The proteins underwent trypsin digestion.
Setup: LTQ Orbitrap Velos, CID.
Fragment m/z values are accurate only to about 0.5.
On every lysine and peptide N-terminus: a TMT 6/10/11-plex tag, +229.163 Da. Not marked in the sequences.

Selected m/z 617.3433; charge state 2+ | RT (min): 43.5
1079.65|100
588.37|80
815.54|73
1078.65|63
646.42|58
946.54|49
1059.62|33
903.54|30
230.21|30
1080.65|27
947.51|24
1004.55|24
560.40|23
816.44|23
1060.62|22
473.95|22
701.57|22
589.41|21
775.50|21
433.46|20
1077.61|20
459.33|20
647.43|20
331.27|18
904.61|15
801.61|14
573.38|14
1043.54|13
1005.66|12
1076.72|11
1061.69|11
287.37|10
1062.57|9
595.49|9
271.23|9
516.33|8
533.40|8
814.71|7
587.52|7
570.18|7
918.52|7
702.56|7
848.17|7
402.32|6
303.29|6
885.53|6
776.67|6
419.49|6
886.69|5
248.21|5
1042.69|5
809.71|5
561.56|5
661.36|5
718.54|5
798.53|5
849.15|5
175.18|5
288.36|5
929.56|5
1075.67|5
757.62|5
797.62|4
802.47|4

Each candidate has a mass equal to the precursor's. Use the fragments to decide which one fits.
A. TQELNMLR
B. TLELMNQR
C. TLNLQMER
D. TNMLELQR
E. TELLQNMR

Option A: TQELNMLR. The number of matched b and y ions is 14 for A, 7 for B, 4 for C, 5 for D and 7 for E.

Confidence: high
Fragment matches: {"y1": 175.18, "y2-NH3": 271.23, "a1": 303.29, "b1": 331.27, "y3-NH3": 402.32, "b2": 459.33, "y4-NH3": 516.33, "y4": 533.40, "a3": 560.40, "b3": 588.37, "b3 M+1": 589.41, "y5": 646.42, "y5 M+1": 647.43, "b4": 701.57, "b4 M+1": 702.56, "y6": 775.50, "y6 M+1": 776.67, "b5-H2O": 797.62, "b5-NH3": 798.53, "b5": 815.54, "b5 M+1": 816.44, "y7-H2O": 885.53, "y7": 903.54, "y7 M+1": 904.61, "a6": 918.52, "b6-NH3": 929.56, "b6": 946.54, "b6 M+1": 947.51, "b7-NH3": 1042.69, "b7": 1059.62, "b7 M+1": 1060.62}